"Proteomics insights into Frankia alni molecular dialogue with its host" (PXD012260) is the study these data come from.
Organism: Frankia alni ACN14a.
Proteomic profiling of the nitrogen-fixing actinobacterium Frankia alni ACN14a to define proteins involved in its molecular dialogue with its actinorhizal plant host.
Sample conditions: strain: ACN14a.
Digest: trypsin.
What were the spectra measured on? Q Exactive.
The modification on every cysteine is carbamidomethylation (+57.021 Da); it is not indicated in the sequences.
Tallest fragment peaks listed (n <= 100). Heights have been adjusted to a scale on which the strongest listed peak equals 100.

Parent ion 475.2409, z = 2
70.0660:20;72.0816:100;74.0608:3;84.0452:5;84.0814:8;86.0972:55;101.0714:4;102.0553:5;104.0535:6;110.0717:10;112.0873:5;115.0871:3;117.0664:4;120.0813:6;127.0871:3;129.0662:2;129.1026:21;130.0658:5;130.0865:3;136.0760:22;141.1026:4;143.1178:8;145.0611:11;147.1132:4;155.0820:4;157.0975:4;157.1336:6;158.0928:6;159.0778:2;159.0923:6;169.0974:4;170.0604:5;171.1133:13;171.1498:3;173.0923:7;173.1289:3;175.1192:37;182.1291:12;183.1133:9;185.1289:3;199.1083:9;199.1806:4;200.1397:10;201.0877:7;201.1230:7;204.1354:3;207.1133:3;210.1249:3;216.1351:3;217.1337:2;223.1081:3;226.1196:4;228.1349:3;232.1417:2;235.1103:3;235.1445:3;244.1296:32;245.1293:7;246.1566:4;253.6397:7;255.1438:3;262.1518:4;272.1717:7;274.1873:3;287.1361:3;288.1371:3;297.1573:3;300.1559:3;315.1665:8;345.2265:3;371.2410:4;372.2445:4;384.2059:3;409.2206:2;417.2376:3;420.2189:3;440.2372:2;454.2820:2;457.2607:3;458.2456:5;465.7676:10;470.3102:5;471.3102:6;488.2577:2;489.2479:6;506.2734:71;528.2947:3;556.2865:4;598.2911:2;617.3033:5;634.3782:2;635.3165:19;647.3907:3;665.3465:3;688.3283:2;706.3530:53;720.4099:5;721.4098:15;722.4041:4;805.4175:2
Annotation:
70.0660  P immonium
72.0816  V immonium
84.0452  E-H2O immonium
102.0553  E immonium
112.0873  R-NH3 immonium
117.0664  a2
120.0813  F immonium
129.1026  internal-GV-CO
143.1178  internal-VA-CO
145.0611  b2
157.0975  internal-GV
158.0928  y1-NH3
171.1133  internal-VA
173.0923  internal-AE-CO
175.1192  y1
201.0877  internal-AE
207.1133  internal-FS-CO
216.1351  a3
217.1337  internal-PF-CO
226.1196  b3-H2O
228.1349  internal-GVA
235.1103  internal-FS
244.1296  b3
245.1293  internal-PF
253.6397  y4++
262.1518  y2
297.1573  b4-H2O
300.1559  internal-VAE
315.1665  b4
409.2206  y3
488.2577  y4-H2O
489.2479  y4-NH3
506.2734  y4
617.3033  y5-H2O
635.3165  y5
688.3283  b7
706.3530  y6
805.4175  y7
Peptide call: SGVAEPFSR
Estimated probability: 99%
Modifications: none | Formula: C41H64N12O14 | Precursor error: +0.8 ppm | Backbone bonds with an ion: 7 of 8 | Order taken from the database: S1-G2